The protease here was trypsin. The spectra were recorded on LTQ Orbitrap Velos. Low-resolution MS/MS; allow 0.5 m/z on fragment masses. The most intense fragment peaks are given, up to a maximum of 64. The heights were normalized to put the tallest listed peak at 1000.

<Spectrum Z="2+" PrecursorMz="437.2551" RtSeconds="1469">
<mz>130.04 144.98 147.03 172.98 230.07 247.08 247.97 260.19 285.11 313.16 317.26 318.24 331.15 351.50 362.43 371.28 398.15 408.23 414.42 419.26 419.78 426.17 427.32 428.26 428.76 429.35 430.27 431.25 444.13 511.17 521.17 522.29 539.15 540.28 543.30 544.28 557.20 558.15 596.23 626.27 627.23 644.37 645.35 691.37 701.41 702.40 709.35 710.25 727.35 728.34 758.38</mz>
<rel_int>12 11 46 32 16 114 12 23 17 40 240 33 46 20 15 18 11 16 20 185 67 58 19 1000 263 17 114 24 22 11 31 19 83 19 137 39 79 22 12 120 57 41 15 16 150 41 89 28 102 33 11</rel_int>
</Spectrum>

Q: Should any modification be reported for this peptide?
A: No modification to report.

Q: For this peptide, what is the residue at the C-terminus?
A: That is lysine (K).

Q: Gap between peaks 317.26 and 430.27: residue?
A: The peaks are 113.01 apart, matching leucine or isoleucine (L/I) with residue mass 113.08.

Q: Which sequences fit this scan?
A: DSGALLGLK
Probability: 85%
Could also be: NDTLLGIK, probability 5%
Another sequence also explains some of the peaks.

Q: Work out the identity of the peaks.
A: 147.03: y1, 260.19: y2, 313.16: b4-H2O, 317.26: y3, 331.15: b4, 426.17: b5-H2O, 427.32: b5-H2O isotope, 428.26: prec-H2O^2+, 430.27: y4, 431.25: y4 isotope, 444.13: b5, 539.15: b6-H2O, 540.28: b6-H2O isotope, 543.30: y5, 544.28: y5 isotope, 557.20: b6, 558.15: b6 isotope, 709.35: b8-H2O, 710.25: b8-H2O isotope, 727.35: b8, 728.34: b8 isotope

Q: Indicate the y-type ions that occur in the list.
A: y1, y2, y3, y4 and y5.